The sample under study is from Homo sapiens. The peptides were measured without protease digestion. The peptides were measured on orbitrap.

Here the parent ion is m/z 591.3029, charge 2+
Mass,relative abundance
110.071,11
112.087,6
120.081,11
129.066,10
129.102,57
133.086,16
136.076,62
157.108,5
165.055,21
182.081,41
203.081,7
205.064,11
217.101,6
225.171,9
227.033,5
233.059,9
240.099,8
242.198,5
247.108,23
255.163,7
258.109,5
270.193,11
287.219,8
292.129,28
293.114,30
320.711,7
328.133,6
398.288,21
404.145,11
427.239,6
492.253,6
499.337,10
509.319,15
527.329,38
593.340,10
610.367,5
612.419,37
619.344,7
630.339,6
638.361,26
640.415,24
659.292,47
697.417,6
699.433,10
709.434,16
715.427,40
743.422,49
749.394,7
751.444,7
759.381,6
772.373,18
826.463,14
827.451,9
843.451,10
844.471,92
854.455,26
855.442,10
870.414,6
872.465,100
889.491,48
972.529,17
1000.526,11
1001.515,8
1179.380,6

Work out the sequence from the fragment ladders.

The precursor's neutral mass is 1180.591 Da, given m/z 591.3029 and charge 2+.

b series (read from the N-terminus; start 1.007, a proton):
b2 270.193: +269.186 = a gap that could be L/I + R
b3 398.288: +128.095 = K
b4 527.329: +129.041 = E
b5 640.415: +113.086 = L/I
b6 743.422: +103.007 = C
b7 872.465: +129.043 = E
b8 1000.526: +128.061 = Q
The whole peptide (MH+ - H2O) lies 163.06 above the last b ion, matching Y

Reading, N- to C-terminus: [269.186]KELCEQY (unresolved stretches are given as masses). Each L may be isoleucine.

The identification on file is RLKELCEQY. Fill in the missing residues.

RL weighs 269.185, for the gap of 269.186.
Its calculated mass is 1180.591 Da, and the precursor gives 1180.591.

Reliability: 99%
Fragment matches: 112.09 [immonium R-NH3], 136.08 [immonium Y], 182.08 [y1], 242.20 [a2], 255.16 [b4-H2O^2+], 270.19 [b2], 292.13 [y2-H2O], 293.11 [y2-NH3], 320.71 [b5^2+], 398.29 [b3], 492.25 [b8-NH3^2+], 499.34 [a4], 509.32 [b4-H2O], 527.33 [b4], 612.42 [a5], 640.42 [b5], 715.43 [a6], 743.42 [b6], 844.47 [a7], 854.46 [b7-H2O], 855.44 [b7-NH3], 872.47 [b7], 972.53 [a8], 1000.53 [b8]